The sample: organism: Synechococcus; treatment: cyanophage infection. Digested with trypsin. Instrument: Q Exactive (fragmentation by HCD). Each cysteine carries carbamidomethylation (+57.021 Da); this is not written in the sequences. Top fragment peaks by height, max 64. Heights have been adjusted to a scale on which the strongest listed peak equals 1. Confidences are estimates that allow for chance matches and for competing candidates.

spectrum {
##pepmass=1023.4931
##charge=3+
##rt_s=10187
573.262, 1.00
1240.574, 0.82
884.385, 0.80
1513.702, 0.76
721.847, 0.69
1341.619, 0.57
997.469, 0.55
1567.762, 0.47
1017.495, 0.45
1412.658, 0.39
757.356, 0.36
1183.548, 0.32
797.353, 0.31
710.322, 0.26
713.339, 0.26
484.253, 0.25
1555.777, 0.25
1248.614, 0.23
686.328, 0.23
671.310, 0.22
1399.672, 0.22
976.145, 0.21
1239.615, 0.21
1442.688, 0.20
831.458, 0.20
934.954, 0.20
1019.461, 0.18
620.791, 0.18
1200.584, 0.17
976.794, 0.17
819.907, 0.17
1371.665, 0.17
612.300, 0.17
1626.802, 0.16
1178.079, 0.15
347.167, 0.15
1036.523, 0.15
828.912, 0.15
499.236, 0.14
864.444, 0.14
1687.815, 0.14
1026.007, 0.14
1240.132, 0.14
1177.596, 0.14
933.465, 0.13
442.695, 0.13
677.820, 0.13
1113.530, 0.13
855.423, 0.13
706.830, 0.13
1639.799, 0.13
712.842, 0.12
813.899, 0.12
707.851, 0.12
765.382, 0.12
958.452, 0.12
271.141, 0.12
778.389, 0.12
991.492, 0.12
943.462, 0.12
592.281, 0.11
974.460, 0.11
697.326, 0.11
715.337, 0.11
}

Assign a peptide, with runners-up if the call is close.
AAGAGGGTTAKDELGNAITATGWLSSHPEGDR
Estimated confidence: 99%
Close rivals: nothing close

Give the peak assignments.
{"347.167": "y3", "573.262": "y5", "710.322": "y6", "797.353": "y7", "884.385": "y8", "442.695": "y8^2", "997.469": "y9", "499.236": "y9^2", "1183.548": "y10", "592.281": "y10^2", "1240.574": "y11", "620.791": "y11^2", "1341.619": "y12", "671.310": "y12^2", "1412.658": "y13", "706.830": "y13^2", "1513.702": "y14", "757.356": "y14^2", "1626.802": "y15", "813.899": "y15^2", "934.954": "y18^2", "991.492": "y19^2", "1113.530": "y21^2", "1399.672": "y28^2", "271.141": "b4", "715.337": "b10", "958.452": "b12", "1200.584": "b14", "1371.665": "b16", "686.328": "b16^2", "1442.688": "b17", "721.847": "b17^2", "1555.777": "b18", "778.389": "b18^2", "828.912": "b19^2", "943.462": "b22^2", "1248.614": "b27^2", "697.326": "b10-H2O", "677.820": "b16-NH3^2", "712.842": "b17-H2O^2", "713.339": "b17-NH3^2", "1639.799": "b19-NH3", "819.907": "b19-H2O^2", "855.423": "b20-H2O^2", "1017.495": "prec-H2O^3"}

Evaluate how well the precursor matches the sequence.
Calculated m/z: 1023.4938; error: -0.7 ppm.

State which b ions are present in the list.
b4, b10, b12, b14, b16, b17, b18, b19, b22 and b27.

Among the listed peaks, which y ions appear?
y3, y5, y6, y7, y8, y9, y10, y11, y12, y13, y14, y15, y18, y19, y21 and y28.